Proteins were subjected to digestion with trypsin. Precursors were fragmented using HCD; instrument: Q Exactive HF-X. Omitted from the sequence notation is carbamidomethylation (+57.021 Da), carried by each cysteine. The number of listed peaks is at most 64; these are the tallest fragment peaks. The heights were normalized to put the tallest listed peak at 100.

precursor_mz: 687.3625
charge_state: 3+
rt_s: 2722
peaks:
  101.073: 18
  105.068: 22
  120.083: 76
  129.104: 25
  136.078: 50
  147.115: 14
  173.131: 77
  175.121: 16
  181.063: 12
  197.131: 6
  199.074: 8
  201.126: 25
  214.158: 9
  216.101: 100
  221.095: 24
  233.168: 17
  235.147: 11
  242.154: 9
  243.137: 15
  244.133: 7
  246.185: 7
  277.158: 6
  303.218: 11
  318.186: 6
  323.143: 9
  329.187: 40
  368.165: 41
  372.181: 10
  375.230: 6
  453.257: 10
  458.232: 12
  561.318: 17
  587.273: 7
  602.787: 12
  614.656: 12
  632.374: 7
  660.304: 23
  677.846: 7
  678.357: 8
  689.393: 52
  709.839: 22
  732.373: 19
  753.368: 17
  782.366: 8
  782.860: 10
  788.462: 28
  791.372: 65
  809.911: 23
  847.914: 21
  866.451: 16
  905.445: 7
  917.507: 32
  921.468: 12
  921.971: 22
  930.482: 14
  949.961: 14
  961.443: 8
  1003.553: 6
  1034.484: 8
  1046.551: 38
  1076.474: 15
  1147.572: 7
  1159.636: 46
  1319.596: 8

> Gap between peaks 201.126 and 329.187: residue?
The step is 128.061; glutamine (Q) has residue mass 128.059 and matches it.

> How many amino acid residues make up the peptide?
A total of 17 residues.

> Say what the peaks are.
147.115 -> y1, 303.218 -> y2, 905.445 -> y7, 1034.484 -> y8, 1147.572 -> y9, 753.368 -> y12++, 809.911 -> y13++, 866.451 -> y14++, 930.482 -> y15++, 201.126 -> b2, 329.187 -> b3, 129.104 -> y1-H2O, 921.971 -> y15-NH3++, 173.131 -> a2, 372.181 -> LEE internal, 101.073 -> imm. Q

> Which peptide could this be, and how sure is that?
{"TVQLLETQLEEEQTDRK": "99%"}
Likely co-fragmented peptide: YGFIYVDKDNDGNGTLDR [z=3] - 175.121 -> y1, 221.095 -> b2, 368.165 -> b3, 732.373 -> y7, 961.443 -> y9, 1076.474 -> y10, 1319.596 -> y12